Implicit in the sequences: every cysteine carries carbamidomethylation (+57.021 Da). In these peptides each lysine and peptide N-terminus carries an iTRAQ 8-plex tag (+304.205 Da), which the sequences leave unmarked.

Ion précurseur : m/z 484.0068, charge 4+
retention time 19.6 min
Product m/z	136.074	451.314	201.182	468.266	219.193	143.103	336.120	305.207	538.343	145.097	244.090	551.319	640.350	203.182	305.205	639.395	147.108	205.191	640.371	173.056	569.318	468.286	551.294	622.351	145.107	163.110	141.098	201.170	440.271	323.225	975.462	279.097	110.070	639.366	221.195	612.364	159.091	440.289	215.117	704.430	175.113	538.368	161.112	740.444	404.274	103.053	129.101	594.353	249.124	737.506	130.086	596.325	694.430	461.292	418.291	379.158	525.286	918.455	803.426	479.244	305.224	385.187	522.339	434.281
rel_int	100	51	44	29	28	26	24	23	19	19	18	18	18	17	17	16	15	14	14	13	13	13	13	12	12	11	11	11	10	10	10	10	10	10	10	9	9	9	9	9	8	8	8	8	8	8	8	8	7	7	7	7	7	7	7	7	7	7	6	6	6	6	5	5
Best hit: YTAYDGAFTTSK [0.99]
Modified residues: only the fixed ones | Elemental formula: C74[13C]14H133N19[15N]2O27 | Precursor mass error: -5.6 ppm | Matched intensity: 37% | Backbone bonds with an ion: 9 of 11 | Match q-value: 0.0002 | Residues whose order the peaks leave open: Y1-T2, A7-F8
Fragment annotation: 136.07: immonium Y, 244.09: int DGA, 336.12: int YDG, 440.29: a1+, 451.31: y1+, 538.34: y2+, 551.32: b2-H2O+, 569.32: b2+, 612.36: a3+, 622.35: b3-H2O+, 639.40: y3+, 640.37: b3+, 740.44: y4+, 803.43: b4+, 918.46: b5+, 975.46: b6+

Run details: The sample comes from Arachis hypogaea. Sample details: run type: fraction series; material: shell; extract: high-pH reversed-phase peptide fraction; itraq channels: mixed treatment conditions. Protein cleavage by trypsin. Instrument | TripleTOF 5600.